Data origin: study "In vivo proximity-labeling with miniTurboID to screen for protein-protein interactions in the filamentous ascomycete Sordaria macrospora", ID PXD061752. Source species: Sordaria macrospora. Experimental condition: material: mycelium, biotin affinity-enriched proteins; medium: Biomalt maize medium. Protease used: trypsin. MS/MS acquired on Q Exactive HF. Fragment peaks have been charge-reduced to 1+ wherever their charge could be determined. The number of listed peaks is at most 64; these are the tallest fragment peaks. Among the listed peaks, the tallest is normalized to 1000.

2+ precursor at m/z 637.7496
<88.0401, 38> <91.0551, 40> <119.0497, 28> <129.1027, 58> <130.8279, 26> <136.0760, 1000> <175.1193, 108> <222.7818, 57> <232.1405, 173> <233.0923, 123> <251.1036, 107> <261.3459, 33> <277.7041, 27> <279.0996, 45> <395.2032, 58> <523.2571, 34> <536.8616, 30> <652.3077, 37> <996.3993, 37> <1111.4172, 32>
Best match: YDDNDEQYGR [0.99]
Modifications: none
Calculated mass: 1273.4847 Da
Matched intensity: 80%
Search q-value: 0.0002
Protein: Nuclear cap-binding protein subunit 2 (SMACR_05283, A0A8S8ZN74)
Protein positions: 183-192
Protein's organism: Sordaria macrospora
Neutral mass: 1273.485 Da
Peak assignments:
m/z 136.0760: imm Y
m/z 232.1405: y2
m/z 175.1193: y1
m/z 251.1036: a2
m/z 395.2032: y3
m/z 279.0996: b2
m/z 88.0401: imm D
m/z 996.3993: y8
m/z 652.3077: y5
m/z 523.2571: y4
m/z 1111.4172: y9